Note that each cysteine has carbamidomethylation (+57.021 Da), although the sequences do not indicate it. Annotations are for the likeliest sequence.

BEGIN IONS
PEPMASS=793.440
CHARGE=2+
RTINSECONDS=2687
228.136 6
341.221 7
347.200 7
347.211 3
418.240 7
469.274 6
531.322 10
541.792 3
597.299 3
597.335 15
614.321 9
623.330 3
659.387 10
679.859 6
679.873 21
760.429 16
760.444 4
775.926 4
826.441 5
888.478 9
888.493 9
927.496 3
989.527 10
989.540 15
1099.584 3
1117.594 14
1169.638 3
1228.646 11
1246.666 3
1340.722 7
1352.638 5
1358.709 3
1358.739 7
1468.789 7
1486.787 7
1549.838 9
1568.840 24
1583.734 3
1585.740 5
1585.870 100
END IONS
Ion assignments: 228.136: b2, 341.221: b3, 347.200: y3, 418.240: y4, 469.274: b4, 531.322: y5, 597.335: b5, 614.321: y11-H2O^2, 623.330: y11^2, 659.387: y6, 679.873: y12^2, 760.429: y7, 826.441: b7, 888.493: y8, 927.496: b8, 989.540: y9, 1099.584: y10-H2O, 1117.594: y10, 1228.646: y11-NH3, 1340.722: b12, 1358.739: y12, 1468.789: y13-H2O, 1486.787: y13, 1585.870: prec
Ranked matches:
1) VQLQQTQTQLATAR: 99%
Modifications: none
Monoisotopic mass: 1584.8584 Da
Explained intensity: 76%
Cleavages seen: 12 of 13
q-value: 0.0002
Observed mass: 1584.865 Da

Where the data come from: Proteins were proteolysed with trypsin. Run on timsTOF HT.